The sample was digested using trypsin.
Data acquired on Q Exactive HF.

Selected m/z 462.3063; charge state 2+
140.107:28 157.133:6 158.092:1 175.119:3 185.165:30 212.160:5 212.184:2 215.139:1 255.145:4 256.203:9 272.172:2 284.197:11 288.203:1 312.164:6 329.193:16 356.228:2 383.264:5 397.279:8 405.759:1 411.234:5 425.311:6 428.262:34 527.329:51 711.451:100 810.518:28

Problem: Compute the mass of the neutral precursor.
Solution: Applying (m/z − 1.00728) × 2 yields 922.598 Da.

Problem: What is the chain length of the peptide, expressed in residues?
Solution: 8 residues in total.

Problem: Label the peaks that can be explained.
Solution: 175.119 (y(1) +R); 272.172 (y(2) +P); 329.193 (y(3) +G); 428.262 (y(4) +V); 527.329 (y(5) +V); 711.451 (y(6) +K(+56.03)); 356.228 (y(6)^2+); 810.518 (y(7) +V); 405.759 (y(7)^2+); 397.279 (b(3) +IVK(+56.03)); 158.092 (y(1)-17); 255.145 (y(2)-17); 312.164 (y(3)-17); 411.234 (y(4)-17); 185.165 (a(2)); 256.203 (internal-VK(+56.03)-28); 284.197 (internal-VK(+56.03)); 383.264 (internal-VK(+56.03)V)

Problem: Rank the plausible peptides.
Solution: IVK(+56.03)VVGPR
Confidence: 0.90
Next best: none

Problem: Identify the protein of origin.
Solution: Large ribosomal subunit protein uL6A (RPL9A, P05738), residues 24 to 31 (other genes whose proteins hold it: 1).